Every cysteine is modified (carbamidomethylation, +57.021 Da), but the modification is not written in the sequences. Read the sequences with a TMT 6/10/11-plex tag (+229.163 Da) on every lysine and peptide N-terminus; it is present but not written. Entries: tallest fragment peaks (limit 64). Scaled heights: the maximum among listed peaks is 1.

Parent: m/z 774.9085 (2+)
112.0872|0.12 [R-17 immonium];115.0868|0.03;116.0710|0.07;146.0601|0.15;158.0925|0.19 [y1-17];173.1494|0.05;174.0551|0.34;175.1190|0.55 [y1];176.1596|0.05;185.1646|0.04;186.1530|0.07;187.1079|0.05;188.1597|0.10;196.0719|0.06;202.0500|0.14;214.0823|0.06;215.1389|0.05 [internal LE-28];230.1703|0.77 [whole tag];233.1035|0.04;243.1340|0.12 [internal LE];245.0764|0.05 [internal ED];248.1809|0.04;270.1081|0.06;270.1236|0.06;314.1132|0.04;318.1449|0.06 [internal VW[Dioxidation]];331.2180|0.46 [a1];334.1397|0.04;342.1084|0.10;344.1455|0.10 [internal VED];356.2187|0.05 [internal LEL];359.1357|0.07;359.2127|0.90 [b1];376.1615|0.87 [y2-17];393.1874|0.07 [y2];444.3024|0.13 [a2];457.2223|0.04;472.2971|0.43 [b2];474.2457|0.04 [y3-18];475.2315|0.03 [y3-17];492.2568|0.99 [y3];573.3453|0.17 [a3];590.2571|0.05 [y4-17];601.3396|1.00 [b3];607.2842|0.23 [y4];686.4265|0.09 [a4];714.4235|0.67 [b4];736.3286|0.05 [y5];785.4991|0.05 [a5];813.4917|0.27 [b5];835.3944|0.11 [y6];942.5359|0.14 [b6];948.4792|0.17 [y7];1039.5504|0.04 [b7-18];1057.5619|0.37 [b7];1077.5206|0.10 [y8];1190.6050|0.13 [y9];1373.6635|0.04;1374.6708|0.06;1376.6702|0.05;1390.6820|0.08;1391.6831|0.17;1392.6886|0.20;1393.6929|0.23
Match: ELELVEDVW[Dioxidation]R
Confidence: 90%
Modified residues: dioxidation on W9 | Formula: C66[13C]4H110N15[15N]O23 | Protein: RILP-like protein 1 (Rilpl1, Q9JJC6) | Protein's organism: Mus musculus | Observed mass: 1547.802 Da | Residues the ladder does not order: none

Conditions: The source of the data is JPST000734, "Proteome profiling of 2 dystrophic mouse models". Source species: Mus musculus. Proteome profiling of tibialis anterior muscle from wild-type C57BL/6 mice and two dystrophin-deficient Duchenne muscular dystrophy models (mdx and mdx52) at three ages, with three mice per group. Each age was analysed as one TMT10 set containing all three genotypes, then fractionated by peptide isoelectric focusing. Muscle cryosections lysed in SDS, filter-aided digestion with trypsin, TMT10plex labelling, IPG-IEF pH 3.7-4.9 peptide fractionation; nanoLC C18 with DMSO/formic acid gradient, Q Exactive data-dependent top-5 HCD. Sample conditions: strain: C57BL/6 background; material: tibialis anterior muscle; health: mixed: healthy and Duchenne muscular dystrophy models; time: 80 weeks of age; multiplexed genotypes: wild type, mdx, mdx52 (3 mice each); fraction: IEF fraction 16. Enzyme used for proteolysis: trypsin. Instrument: Q Exactive, HCD.